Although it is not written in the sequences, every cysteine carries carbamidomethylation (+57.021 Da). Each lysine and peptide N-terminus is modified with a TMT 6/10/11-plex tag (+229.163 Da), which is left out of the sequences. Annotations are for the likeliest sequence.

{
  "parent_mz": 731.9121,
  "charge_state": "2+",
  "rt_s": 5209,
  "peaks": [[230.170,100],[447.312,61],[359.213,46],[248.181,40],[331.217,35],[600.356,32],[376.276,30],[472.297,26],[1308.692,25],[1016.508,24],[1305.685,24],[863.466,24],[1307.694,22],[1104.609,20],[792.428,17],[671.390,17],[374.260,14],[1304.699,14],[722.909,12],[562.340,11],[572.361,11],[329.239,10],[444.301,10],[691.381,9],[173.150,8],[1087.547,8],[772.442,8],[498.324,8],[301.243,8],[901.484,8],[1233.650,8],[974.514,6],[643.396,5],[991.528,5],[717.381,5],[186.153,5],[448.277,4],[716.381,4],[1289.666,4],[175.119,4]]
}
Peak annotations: 376.276 [y1], 447.312 [y2], 562.340 [y3], 691.381 [y4], 792.428 [y5], 863.466 [y6], 991.528 [y7], 1104.609 [y8], 359.213 [b1], 472.297 [b2], 600.356 [b3], 671.390 [b4], 772.442 [b5], 901.484 [b6], 1016.508 [b7], 1087.547 [b8], 331.217 [a1], 444.301 [a2], 572.361 [a3], 643.396 [a4], 722.909 [prec-H2O 2+], 230.170 [whole tag]
Suggested sequence: ELQATEDAK, 0.99
Molecular formula: C57[13C]8H109N13[15N]2O22; Precursor error: +1.1 ppm; Matched intensity: 71%; Neutral mass: 1461.810 Da; Peptide ends: one end was not made by the enzyme; Order not shown by the fragments: none

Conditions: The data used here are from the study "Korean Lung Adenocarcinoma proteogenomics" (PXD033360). Taxonomy: Homo sapiens. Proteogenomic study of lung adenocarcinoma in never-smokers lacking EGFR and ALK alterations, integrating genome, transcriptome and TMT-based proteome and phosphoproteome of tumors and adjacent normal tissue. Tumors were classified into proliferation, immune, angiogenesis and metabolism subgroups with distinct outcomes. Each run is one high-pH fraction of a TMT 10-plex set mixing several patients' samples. The sample: material: lung tissue; clinical group: never-smoker lung adenocarcinoma without EGFR or ALK alteration; extract: tryptic peptides, high-pH reversed-phase fraction, global proteome; fraction: 12. Protein digestion was performed with trypsin. Peptides were fragmented with HCD and the spectra were recorded on Q Exactive.